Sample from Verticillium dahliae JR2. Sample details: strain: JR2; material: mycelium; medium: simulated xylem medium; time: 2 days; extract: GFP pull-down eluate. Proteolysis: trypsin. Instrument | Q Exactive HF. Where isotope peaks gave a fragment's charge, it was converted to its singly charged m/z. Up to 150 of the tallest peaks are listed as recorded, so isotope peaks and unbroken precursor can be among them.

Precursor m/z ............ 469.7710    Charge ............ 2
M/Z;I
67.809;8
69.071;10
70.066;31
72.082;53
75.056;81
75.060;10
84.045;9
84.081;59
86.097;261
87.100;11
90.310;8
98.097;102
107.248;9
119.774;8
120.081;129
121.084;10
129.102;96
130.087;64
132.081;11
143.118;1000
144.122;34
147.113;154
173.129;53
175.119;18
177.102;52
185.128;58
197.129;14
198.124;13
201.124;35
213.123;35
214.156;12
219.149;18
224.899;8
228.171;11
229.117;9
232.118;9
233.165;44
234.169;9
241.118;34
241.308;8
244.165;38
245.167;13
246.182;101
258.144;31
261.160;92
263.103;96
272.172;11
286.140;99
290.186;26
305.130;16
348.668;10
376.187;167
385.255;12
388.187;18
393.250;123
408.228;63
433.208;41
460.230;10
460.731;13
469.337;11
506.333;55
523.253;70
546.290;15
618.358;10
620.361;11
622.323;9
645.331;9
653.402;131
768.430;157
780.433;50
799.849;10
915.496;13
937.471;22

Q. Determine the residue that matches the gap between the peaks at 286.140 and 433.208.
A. The residue matching the gap of 147.068 is phenylalanine (F), residue mass 147.068.

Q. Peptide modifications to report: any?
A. Yes, modified as follows: carbamidomethylation on the N-terminus.

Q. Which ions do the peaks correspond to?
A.
147.11: y1
246.18: y2
393.25: y3
506.33: y4
653.40: y5
768.43: y6
286.14: b2
433.21: b3
546.29: b4
129.10: y1-H2O
130.09: y1-NH3
228.17: y2-H2O
143.12: a1
258.14: a2
233.17: int FI-CO
261.16: int FI
263.10: int DF
376.19: int DFI
408.23: int FIF
523.25: int DFIF
72.08: immonium V
84.08: immonium K-NH3
86.10: immonium L/I
120.08: immonium F
87.10: immonium L/I 13C
121.08: immonium F 13C
144.12: a1 13C
234.17: int FI-CO 13C

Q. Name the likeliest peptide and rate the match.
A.
- (cam)-IDFIFVK	90%

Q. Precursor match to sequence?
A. The calculated m/z comes out at 469.7709, for an error of +0.2 ppm.

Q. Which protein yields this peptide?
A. Endonuclease/exonuclease/phosphatase domain-containing protein (BJF96_g9246, A0A2J8FC20), residues 247 to 253.